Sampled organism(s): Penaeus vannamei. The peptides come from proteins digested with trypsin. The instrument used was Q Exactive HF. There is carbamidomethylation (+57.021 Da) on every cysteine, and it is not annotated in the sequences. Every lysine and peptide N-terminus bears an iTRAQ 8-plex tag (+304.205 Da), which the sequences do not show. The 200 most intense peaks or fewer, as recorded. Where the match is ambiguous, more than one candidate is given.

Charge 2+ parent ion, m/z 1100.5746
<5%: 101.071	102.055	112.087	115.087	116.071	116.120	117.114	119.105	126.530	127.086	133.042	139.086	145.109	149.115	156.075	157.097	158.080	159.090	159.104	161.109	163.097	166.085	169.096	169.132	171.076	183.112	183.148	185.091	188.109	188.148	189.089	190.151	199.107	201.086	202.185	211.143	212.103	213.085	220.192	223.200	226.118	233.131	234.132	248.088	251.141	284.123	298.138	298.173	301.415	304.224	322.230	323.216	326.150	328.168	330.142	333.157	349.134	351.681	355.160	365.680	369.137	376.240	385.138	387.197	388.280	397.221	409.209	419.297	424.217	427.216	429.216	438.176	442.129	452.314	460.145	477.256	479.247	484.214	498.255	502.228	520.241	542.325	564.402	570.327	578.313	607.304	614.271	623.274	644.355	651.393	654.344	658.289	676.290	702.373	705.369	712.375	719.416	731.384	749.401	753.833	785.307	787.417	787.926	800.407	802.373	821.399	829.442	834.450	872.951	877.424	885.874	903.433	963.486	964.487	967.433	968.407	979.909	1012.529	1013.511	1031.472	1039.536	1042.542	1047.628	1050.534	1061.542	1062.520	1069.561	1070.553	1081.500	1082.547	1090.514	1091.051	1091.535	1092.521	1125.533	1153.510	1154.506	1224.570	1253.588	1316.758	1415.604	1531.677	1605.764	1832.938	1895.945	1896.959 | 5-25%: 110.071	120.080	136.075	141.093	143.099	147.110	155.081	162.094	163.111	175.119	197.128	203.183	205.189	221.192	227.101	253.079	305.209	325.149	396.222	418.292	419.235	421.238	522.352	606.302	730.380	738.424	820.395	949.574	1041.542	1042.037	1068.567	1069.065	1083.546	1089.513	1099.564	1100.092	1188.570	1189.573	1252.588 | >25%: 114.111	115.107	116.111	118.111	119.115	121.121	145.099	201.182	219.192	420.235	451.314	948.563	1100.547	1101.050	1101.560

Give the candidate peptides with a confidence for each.
1. N(deam)GEVDM(ox)WVPLSEAK, probability 0.99

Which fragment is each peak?
ion	m/z
immonium E	102.055
reporter	114.111
reporter	115.107
reporter	116.111
reporter	116.120
reporter	117.114
reporter	118.111
reporter	119.105
reporter	119.115
reporter	121.121
immonium W	159.090
PLS internal	298.173
cleaved tag	305.209
b1	420.235
b1 isotope	421.238
PLSE internal	427.216
y1	451.314
y1 isotope	452.314
b2	477.256
PLSEA internal	498.255
y2	522.352
a3	578.313
b3	606.302
b3 isotope	607.304
y3	651.393
b4	705.369
y4	738.424
b5-H2O	802.373
b5	820.395
b5 isotope	821.399
b6-CH4SO	903.433
y6	948.563
y6 isotope	949.574
b6	967.433
y7	1047.628
prec-CH4SO++	1068.567
prec-CH4SO++ isotope	1069.065
prec-CH4SO++ 2nd isotope	1069.561
b7-CH4SO	1089.513
b7-CH4SO isotope	1090.514
b7	1153.510
b7 isotope	1154.506
b8-CH4SO	1188.570
b8-CH4SO isotope	1189.573
b8	1252.588
b8 isotope	1253.588

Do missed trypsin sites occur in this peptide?
Count: 0.

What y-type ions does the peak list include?
y1, y2, y3, y4, y6 and y7.

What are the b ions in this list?
b1, b2, b3, b4, b5, b6, b7 and b8.

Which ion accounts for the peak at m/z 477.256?
You are looking at b2 at m/z 477.256, which corresponds to the first 2 residues (NG), charge 1+.